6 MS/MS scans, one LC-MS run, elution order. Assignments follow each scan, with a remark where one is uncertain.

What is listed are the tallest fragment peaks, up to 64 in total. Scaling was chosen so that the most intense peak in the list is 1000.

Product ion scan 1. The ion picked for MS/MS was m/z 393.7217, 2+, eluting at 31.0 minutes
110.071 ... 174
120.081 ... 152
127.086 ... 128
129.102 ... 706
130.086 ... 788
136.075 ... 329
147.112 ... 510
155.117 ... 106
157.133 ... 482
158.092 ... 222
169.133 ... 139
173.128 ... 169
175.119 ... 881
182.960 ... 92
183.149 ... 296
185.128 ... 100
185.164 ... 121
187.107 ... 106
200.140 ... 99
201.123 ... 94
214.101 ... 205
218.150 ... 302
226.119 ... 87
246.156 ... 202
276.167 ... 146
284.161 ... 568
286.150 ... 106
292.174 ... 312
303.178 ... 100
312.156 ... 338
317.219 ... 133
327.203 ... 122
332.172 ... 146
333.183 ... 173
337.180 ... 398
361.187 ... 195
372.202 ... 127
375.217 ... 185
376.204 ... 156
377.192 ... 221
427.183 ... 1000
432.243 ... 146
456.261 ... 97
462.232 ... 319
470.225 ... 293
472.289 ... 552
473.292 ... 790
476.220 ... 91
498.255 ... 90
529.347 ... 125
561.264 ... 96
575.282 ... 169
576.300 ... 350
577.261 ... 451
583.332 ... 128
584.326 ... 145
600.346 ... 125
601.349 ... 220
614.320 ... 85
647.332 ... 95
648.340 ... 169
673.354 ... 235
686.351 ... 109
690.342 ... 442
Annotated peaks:
- 147.11: y1 +K
- 317.22: y3 +GL
- 432.24: y4 +D
- 201.12: b2 +SL
- 470.23: b5 +PGD
- 129.10: y1-H2O
- 130.09: y1-NH3
- 173.13: a2
ID: SLPGDGLK (low, 40%); or LPDGVSAK (very low, 15%)
Another sequence also explains some of the peaks.

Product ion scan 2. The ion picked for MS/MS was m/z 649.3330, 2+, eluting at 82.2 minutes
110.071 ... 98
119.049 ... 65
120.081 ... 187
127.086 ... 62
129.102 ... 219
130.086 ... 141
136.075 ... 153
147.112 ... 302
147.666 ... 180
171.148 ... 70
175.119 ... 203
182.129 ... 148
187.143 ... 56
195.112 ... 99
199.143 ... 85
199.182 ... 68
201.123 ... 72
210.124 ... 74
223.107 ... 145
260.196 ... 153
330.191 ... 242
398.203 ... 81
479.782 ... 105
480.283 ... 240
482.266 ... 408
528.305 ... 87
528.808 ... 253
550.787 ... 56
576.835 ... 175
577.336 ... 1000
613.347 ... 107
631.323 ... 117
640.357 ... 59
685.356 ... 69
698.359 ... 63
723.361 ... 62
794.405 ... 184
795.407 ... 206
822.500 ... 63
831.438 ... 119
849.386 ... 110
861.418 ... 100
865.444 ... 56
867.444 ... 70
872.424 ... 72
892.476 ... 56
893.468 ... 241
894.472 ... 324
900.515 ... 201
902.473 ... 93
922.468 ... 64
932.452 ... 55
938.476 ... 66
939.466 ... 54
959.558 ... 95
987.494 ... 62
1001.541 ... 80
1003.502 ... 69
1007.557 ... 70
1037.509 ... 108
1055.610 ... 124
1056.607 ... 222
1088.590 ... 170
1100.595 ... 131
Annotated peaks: none made
ID: unassigned

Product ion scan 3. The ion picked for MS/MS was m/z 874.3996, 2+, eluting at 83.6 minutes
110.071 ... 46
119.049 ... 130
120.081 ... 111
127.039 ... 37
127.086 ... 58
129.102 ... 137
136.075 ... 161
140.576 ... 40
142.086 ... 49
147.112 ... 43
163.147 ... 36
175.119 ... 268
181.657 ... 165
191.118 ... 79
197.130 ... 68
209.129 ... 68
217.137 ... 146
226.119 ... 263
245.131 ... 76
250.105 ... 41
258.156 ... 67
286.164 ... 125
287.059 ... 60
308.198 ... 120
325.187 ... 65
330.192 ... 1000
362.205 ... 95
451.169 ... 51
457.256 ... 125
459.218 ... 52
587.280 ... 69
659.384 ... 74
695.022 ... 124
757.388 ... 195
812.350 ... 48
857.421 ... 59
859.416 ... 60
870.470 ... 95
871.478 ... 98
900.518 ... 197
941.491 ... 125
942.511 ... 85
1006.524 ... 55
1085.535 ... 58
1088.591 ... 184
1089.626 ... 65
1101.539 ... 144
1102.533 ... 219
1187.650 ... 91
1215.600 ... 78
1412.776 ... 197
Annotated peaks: none made
ID: none found

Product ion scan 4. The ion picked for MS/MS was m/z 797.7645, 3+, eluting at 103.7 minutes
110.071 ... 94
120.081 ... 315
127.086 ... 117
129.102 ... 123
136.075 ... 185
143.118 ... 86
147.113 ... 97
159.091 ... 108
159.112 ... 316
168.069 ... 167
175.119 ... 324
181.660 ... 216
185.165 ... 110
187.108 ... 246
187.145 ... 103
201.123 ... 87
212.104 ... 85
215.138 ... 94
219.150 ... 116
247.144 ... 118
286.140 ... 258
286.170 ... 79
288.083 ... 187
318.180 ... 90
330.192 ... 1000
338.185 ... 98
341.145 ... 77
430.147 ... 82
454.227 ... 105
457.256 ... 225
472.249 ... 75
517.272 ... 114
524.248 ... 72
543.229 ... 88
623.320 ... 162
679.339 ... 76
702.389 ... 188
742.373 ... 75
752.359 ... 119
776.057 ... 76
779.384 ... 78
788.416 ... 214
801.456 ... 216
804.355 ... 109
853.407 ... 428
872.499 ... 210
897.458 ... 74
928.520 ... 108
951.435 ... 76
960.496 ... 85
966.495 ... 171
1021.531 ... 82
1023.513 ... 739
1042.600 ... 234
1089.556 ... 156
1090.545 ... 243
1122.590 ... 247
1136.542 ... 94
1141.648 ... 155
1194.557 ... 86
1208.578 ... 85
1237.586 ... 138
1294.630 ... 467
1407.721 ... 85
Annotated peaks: none made
ID: no peptide assigned
Seems to contain ions of: SVLGDVGITEVFSDR [z=2] - y1 175.12, b2 187.11, y4 524.25, y6 752.36, y7 853.41, y8 966.50, y9 1023.51, y12 1294.63

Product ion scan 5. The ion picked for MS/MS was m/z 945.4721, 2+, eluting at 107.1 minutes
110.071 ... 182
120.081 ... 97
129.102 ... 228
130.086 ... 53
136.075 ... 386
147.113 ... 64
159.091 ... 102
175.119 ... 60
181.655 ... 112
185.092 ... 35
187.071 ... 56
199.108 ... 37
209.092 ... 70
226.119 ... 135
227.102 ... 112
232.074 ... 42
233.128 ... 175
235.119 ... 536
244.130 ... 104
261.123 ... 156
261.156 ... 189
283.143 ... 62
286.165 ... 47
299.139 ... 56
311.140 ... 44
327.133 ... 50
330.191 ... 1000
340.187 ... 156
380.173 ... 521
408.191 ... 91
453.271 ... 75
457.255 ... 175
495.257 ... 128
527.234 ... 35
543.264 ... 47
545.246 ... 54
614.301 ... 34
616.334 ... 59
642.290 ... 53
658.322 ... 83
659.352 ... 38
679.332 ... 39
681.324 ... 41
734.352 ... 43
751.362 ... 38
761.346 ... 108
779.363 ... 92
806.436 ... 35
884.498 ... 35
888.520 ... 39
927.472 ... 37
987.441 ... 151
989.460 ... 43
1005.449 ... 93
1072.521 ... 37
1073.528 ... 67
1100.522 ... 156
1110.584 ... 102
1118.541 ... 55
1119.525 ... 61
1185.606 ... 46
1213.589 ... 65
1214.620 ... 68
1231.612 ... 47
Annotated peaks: none made
ID: not identified
Seems to contain ions of: HPYFYAPELLYYANK [z=2] - y1 147.11, b2 235.12, y2 261.16, y4 495.26, y5 658.32, b8 1005.45, y9 1110.58, b10 1231.61

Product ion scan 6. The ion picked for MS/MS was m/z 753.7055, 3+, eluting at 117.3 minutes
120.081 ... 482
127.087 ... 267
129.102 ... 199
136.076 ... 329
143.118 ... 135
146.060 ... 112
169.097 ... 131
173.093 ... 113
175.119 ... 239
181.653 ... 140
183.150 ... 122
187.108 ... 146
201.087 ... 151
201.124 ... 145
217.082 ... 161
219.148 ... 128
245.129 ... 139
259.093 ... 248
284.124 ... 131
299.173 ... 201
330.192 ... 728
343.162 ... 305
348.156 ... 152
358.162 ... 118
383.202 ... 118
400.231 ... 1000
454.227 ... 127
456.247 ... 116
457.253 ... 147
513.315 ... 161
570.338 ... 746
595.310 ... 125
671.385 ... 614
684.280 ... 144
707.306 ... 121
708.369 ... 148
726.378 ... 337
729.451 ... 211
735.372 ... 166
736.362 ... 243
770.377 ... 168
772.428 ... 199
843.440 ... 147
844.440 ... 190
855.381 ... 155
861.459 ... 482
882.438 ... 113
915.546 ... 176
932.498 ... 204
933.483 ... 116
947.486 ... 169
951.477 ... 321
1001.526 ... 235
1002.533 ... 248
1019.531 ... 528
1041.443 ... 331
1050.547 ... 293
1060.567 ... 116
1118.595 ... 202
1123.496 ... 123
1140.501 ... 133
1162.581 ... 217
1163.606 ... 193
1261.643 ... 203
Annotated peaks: none made
ID: no confident match

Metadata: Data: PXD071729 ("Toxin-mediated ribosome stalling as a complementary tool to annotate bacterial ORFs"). Origin (species): Mycobacterium tuberculosis H37Rv. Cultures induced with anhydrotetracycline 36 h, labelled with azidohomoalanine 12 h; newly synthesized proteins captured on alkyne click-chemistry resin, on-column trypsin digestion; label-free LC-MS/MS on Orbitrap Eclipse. The digesting enzyme was trypsin. These spectra were measured on Orbitrap Eclipse.